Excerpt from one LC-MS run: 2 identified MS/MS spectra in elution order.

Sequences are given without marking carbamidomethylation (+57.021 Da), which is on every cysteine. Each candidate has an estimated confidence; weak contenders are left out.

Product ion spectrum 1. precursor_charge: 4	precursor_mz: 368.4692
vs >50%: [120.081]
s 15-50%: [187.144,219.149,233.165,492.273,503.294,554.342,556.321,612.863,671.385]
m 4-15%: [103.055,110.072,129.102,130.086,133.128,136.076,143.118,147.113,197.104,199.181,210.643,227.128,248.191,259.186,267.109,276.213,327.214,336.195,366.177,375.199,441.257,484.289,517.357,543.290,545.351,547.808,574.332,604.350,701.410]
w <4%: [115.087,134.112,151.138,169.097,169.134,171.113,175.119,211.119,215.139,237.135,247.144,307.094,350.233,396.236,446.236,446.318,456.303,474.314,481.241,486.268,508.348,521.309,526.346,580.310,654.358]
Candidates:
- VFIGRLNPAAREK, 99%
Theoretical neutral mass: 1469.8467 Da; Precursor error: +0.7 ppm; Source protein: Serine/arginine-rich splicing factor 5 (SRSF5, Q13243); Protein positions: 6-18; Order not shown by the fragments: V1-F2, G4-N7, A10-E12
Fragment annotation:
120.081	imm F
129.102	y1-H2O
130.086	y1-NH3
143.118	int. IG-CO
147.113	y1
169.097	int. PA
171.113	int. IG
219.149	a2
247.144	b2
327.214	int. IGR
336.195	y6 2+
396.236	int. PAAR
441.257	int. GRLN
486.268	y4-NH3
503.294	y4
547.808	y10-NH3 2+
556.321	y10 2+
574.332	y5
604.350	y11-NH3 2+
612.863	y11 2+
654.358	y6-NH3
671.385	y6

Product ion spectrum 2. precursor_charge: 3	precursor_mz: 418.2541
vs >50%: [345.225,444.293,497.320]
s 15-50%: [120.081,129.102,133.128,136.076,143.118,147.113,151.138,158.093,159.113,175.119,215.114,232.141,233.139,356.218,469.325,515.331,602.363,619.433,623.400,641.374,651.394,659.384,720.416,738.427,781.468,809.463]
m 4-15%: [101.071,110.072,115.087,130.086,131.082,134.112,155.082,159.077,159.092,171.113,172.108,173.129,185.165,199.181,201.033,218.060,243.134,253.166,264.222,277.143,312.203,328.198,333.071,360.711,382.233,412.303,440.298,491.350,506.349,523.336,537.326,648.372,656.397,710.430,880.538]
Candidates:
- LRGLGPGSAVLGR, 99%
Theoretical neutral mass: 1251.7412 Da; Precursor error: -0.5 ppm; Source protein: RAS protein activator like-3 (RASAL3, Q86YV0); Protein positions: 370-382; Order not shown by the fragments: L1-L4
Fragment annotation:
131.082	int. SA-CO
143.118	int. GL-CO
155.082	int. GP
158.093	y1-NH3
159.077	int. SA
171.113	int. GL
175.119	y1
215.114	y2-NH3
232.141	y2
253.166	b2-NH3
328.198	y3-NH3
345.225	y3
360.711	b8-H2O 2+
412.303	a4
440.298	b4
444.293	y4
469.325	a5
497.320	b5
515.331	y5
602.363	y6
623.400	a7
641.374	y7-H2O
651.394	b7
659.384	y7
710.430	a8
720.416	b8-H2O
738.427	b8
781.468	a9
809.463	b9

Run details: Species sampled: Homo sapiens. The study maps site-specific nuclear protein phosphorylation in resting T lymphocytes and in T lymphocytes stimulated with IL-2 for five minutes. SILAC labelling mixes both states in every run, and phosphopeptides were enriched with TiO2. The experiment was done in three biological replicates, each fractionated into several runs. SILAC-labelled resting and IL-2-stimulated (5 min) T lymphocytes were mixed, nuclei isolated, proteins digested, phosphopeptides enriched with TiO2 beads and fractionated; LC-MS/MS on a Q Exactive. Experimental condition: material: T lymphocyte nuclei; silac mix: resting vs IL-2 stimulated 5 min. Proteins were subjected to digestion with trypsin. The technique used to fragment the peptides was HCD.